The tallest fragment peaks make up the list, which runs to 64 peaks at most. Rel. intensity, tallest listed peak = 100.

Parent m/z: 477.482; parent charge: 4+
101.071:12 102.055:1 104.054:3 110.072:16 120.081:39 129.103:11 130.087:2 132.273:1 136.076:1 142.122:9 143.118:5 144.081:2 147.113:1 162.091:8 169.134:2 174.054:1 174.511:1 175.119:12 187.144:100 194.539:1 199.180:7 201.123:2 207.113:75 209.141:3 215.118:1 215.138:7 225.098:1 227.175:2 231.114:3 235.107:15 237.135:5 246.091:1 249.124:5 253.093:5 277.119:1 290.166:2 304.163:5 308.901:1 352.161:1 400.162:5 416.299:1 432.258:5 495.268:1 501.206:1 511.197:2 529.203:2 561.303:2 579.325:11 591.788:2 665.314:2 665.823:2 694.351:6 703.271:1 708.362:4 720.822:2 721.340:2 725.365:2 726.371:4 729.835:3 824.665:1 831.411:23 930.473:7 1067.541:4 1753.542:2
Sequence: TISFEFDHVHDFKER (confidence 0.99)
Mods: none
Calculated mass: 1905.9010 Da
Matched intensity: 78%
Backbone bonds with an ion: 12 of 14
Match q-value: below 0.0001
Organism: Bacillus subtilis
Peak identities: 175.119: y1, 304.163: y2, 432.258: y3, 579.325: y4, 290.166: y4++, 694.351: y5, 831.411: y6, 930.473: y7, 1067.541: y8, 591.788: y9++, 665.314: y10++, 729.835: y11++, 215.138: b2, 187.144: a2, 201.123: internal IS, 207.113: internal SF-CO, 209.141: internal HV-CO, 225.098: internal DH-CO, 235.107: internal SF, 237.135: internal HV, 249.124: internal FE-CO, 253.093: internal DH, 277.119: internal FE, 352.161: internal DHV, 400.162: internal FDH, 529.203: internal EFDH, 102.055: imm E, 110.072: imm H, 120.081: imm F

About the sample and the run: The sample analysed here came from Bacillus subtilis subsp. subtilis str. 168. B. subtilis 168 cells crosslinked in cell with DSSO or untreated, lysed, native size-exclusion co-fractionation, trypsin digestion, C18 cleanup; label-free LC-MS/MS on Q Exactive HF with Ultimate 3000, 90 min gradient; MaxQuant peak lists. enzyme=trypsin.